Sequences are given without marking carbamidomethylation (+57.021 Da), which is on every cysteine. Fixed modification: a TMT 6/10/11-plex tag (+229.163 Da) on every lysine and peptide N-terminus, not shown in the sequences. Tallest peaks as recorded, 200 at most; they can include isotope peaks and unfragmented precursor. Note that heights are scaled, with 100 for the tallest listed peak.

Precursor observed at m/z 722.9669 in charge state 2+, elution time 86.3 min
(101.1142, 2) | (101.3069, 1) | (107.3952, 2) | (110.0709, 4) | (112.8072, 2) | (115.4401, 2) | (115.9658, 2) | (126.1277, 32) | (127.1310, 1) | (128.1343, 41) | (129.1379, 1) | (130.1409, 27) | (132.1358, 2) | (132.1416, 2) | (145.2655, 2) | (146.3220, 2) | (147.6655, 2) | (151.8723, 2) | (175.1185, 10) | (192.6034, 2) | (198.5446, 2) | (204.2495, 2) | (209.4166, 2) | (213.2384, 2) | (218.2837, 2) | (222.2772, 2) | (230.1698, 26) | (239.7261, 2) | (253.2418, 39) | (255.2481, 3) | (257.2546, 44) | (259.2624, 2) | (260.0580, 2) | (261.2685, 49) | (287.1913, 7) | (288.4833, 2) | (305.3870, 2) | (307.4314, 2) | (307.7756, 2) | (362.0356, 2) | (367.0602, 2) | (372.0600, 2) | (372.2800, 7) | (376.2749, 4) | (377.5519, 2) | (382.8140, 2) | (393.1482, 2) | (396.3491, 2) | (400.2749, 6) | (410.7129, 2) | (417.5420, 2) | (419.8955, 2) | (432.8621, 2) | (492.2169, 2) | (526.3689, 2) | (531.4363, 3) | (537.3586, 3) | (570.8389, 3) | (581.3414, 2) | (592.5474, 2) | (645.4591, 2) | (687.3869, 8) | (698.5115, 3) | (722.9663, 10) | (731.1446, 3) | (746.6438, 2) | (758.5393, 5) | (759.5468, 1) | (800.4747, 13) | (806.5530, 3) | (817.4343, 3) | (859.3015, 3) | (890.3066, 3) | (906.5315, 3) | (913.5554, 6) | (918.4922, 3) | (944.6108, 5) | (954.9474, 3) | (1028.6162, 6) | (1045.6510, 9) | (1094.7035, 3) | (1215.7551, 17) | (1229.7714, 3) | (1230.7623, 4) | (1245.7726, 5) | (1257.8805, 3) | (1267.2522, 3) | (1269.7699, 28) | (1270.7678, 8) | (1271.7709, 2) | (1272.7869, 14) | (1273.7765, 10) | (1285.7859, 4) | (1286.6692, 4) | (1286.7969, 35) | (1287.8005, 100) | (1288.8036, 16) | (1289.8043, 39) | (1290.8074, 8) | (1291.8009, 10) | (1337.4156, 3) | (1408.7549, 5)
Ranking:
* GLTGEIIKR (fairly high)
PTMs: only the fixed ones; Elemental formula: C59[13C]8H119N15[15N]2O17; Bond coverage: 7 of 8; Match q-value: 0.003; Source protein: Nucleoside diphosphate kinase (MGAL_10B040864, A0A8B6EKU7); Residues: 20-28; Species: Mytilus galloprovincialis; Stretches of unproven order: G4-E5
Labelled peaks: 128.1343 reporter, 126.1277 reporter, 130.1409 reporter, 230.1698 cleaved tag, 800.4747 b6, 175.1185 y1, 722.9663 parent^2+, 1045.6510 y7, 687.3869 b5, 287.1913 b1, 372.2800 a2, 400.2749 b2, 913.5554 b7, 758.5393 y4, 944.6108 y6, 645.4591 y3, 759.5468 y4 iso1, 127.1310 reporter, 129.1379 reporter

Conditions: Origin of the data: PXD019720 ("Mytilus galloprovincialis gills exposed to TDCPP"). The sample was taken from Mytilus galloprovincialis. The sample: run type: fraction series; material: gills; mixed conditions: control, solvent control (acetone) and TDCPP 10 µg/L at 7 and 28 days; extract: high pH reversed-phase peptide fraction; fraction: fraction 7. Proteolysis: trypsin. Instrument for these spectra: LTQ Orbitrap Elite.